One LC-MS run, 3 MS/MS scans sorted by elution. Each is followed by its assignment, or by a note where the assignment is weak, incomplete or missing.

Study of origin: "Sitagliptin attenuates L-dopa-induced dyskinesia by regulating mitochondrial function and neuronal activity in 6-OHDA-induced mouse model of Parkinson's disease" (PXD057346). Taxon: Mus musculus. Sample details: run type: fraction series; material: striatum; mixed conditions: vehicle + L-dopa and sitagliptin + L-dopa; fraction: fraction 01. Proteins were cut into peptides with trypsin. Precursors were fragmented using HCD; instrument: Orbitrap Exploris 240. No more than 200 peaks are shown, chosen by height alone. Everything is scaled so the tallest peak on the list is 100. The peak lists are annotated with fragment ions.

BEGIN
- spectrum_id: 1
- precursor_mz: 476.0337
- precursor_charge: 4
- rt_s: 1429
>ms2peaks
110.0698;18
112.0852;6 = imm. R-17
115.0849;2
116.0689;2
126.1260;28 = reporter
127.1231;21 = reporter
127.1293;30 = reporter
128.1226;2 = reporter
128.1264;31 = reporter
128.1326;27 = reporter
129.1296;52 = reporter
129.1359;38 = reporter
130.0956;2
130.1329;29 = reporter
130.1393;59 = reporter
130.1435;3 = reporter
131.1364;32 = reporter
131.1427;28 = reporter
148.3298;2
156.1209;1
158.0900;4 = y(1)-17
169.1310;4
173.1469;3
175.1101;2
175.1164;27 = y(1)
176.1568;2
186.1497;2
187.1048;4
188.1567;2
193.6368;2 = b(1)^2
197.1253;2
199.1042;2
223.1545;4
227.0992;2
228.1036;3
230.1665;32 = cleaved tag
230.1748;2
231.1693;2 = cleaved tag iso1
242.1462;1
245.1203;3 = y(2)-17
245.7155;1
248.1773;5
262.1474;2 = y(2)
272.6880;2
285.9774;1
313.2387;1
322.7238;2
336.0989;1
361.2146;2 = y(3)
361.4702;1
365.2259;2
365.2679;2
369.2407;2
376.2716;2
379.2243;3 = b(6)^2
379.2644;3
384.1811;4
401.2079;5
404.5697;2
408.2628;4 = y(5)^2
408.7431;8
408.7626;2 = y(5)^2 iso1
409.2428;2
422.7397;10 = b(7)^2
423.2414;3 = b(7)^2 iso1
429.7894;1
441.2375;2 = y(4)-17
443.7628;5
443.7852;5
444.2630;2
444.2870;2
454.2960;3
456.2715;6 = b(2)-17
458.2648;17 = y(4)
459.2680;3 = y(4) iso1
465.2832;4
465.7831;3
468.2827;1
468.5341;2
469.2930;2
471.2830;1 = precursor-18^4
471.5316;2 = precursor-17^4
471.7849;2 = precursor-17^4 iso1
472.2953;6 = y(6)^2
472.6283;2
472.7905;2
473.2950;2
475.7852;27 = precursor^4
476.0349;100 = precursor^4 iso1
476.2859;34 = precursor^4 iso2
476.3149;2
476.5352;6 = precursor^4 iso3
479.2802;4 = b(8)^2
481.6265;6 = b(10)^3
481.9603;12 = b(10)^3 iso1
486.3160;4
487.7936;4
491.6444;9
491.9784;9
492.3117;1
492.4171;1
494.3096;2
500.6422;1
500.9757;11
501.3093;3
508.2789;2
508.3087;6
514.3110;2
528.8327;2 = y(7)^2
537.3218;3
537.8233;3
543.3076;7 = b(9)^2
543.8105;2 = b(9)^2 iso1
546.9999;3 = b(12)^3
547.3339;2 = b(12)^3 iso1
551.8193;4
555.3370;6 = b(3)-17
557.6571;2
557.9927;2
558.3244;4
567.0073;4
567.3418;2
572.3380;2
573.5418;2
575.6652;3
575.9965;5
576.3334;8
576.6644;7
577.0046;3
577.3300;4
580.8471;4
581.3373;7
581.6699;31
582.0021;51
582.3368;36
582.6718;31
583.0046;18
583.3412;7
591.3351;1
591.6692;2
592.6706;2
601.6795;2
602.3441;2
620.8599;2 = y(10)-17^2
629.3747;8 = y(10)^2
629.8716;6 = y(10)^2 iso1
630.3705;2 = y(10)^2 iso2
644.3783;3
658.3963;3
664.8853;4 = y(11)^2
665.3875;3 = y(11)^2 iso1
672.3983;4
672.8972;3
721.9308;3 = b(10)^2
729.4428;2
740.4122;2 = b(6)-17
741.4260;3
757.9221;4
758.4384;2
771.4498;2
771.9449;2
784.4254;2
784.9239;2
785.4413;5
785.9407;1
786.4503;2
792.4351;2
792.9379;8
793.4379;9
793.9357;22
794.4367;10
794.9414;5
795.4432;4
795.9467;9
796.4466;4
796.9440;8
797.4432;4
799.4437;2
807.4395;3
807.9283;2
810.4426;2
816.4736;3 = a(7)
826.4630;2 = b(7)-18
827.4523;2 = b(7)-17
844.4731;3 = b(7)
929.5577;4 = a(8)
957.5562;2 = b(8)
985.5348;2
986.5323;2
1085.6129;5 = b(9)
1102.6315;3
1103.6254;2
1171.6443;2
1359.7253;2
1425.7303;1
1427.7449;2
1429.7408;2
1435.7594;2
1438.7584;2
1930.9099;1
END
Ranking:
1. [TMT6plex]-RSVAGGSLQK[TMT6plex]PVSR isolated at M+1	90%
PTMs: a TMT 6/10/11-plex tag on the N-terminus and a TMT 6/10/11-plex tag on K10
Observed mass: 1900.106 Da (M+1 peak)
Stretches of unproven order: S2-V3

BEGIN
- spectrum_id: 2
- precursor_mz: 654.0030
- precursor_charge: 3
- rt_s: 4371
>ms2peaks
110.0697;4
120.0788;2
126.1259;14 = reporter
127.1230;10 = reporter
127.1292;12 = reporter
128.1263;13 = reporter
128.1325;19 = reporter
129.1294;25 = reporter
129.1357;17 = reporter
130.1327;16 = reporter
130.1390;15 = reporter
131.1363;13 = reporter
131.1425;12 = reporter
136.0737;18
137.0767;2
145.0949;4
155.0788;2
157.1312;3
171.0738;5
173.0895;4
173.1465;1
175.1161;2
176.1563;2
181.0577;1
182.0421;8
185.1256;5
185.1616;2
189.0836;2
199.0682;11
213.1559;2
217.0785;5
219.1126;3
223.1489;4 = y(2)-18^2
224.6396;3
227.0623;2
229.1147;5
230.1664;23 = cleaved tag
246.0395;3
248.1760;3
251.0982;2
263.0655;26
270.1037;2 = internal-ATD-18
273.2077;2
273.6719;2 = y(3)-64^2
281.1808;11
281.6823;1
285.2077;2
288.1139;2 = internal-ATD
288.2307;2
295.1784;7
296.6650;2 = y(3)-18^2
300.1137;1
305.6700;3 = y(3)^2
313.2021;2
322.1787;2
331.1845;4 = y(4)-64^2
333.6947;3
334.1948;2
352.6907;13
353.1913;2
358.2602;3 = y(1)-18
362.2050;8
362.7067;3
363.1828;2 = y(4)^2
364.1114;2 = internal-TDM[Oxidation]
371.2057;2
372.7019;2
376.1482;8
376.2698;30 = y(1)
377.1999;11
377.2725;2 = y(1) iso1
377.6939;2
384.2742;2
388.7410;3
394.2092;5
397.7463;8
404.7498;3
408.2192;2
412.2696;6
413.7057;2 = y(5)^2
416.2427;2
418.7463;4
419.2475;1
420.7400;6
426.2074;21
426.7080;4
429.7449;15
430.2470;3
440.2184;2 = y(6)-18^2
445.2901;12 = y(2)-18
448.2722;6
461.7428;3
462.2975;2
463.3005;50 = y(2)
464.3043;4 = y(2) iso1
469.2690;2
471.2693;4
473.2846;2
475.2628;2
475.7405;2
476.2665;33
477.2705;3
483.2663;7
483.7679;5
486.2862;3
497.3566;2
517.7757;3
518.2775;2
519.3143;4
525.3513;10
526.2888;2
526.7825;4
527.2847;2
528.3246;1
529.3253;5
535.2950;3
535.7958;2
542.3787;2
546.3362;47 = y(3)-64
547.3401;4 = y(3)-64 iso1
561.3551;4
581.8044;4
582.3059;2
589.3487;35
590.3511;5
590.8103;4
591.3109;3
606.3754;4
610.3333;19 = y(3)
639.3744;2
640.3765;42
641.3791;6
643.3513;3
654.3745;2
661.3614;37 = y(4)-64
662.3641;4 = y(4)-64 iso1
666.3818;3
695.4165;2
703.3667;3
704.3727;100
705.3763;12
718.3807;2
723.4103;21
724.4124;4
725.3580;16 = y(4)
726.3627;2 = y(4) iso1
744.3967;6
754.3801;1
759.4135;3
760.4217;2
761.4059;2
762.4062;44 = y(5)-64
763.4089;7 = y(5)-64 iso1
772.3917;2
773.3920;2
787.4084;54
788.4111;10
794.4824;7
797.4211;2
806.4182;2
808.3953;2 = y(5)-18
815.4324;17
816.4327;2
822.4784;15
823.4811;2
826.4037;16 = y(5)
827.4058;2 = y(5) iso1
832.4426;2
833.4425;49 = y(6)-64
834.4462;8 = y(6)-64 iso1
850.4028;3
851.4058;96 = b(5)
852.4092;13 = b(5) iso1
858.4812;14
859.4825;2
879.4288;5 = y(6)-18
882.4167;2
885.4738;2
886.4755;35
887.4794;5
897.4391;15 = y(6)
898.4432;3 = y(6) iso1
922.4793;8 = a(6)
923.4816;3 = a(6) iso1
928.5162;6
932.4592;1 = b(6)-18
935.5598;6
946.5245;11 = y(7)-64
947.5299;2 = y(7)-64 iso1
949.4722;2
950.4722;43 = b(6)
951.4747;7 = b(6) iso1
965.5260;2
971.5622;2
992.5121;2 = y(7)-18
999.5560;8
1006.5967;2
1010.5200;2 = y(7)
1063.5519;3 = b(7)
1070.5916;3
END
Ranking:
1. [TMT6plex]-M[Dioxidation]VIDMVLATDM[Oxidation]SK[TMT6plex]	45%
2. [TMT6plex]-MVIDM[Dioxidation]VLATDM[Oxidation]SK[TMT6plex]	40%
The fragments leave the site open.
Observed mass: 1958.987 Da

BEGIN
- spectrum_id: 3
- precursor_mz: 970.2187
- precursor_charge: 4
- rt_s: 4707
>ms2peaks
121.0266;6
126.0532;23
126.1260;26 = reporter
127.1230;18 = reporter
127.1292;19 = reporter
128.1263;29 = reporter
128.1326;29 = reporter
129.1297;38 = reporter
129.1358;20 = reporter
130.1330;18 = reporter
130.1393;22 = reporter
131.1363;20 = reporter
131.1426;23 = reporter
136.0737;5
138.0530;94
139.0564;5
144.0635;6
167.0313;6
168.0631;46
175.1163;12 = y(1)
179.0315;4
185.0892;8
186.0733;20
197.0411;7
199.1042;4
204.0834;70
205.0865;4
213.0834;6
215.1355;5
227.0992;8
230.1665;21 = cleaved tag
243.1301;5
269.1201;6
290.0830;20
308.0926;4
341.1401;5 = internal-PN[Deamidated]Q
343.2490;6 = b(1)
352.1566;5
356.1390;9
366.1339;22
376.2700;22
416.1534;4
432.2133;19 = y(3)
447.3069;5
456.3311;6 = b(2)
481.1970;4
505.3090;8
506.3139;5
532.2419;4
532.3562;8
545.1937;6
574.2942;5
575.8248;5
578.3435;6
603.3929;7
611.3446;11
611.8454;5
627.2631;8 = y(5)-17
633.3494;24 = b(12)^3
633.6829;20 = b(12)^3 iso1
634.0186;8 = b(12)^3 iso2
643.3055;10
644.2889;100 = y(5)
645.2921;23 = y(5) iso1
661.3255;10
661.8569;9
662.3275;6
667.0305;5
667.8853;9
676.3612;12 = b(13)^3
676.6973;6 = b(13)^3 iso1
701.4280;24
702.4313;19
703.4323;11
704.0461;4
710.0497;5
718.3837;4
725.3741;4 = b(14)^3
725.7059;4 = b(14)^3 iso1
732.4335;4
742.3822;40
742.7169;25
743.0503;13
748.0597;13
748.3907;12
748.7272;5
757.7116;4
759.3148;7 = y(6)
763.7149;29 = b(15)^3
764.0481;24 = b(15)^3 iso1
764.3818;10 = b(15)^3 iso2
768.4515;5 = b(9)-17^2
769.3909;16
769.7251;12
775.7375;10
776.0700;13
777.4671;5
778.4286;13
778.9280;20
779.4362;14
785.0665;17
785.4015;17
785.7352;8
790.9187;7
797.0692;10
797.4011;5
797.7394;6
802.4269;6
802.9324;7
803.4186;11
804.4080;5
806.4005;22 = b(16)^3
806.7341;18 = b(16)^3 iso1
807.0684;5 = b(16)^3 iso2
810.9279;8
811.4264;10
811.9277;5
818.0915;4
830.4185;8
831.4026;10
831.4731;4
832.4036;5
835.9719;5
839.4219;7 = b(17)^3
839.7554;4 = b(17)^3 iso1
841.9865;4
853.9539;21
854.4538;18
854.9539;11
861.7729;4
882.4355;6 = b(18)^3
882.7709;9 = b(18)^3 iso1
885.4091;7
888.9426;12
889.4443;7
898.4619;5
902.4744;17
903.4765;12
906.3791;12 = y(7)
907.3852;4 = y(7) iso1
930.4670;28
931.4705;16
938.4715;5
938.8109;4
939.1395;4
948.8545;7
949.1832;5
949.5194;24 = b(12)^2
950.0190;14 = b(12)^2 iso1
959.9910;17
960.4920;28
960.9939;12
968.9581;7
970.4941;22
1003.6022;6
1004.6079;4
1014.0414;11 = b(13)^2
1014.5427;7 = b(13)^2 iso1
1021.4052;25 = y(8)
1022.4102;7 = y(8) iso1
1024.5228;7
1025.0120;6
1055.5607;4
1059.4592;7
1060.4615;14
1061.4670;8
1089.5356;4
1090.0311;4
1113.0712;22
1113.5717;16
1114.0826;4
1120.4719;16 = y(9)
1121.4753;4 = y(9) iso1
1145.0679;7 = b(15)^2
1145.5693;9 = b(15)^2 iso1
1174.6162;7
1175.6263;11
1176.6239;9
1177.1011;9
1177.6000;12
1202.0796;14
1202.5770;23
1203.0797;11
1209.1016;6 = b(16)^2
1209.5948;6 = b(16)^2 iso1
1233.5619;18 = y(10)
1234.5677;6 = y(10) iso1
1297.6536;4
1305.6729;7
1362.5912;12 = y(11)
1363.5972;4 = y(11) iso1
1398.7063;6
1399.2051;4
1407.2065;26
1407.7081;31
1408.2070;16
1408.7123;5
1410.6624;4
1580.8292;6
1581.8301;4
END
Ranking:
1. [TMT6plex]-LLPERK[TMT6plex]EVEETDEM[Oxidation]DQVELVDFDPN[Deamidated]QER	95%
PTMs: a TMT 6/10/11-plex tag on the N-terminus, a TMT 6/10/11-plex tag on K6, oxidation on M14 and deamidation on N25
Observed mass: 3876.846 Da
Stretches of unproven order: P3-D12, P24-N25, Q26-E27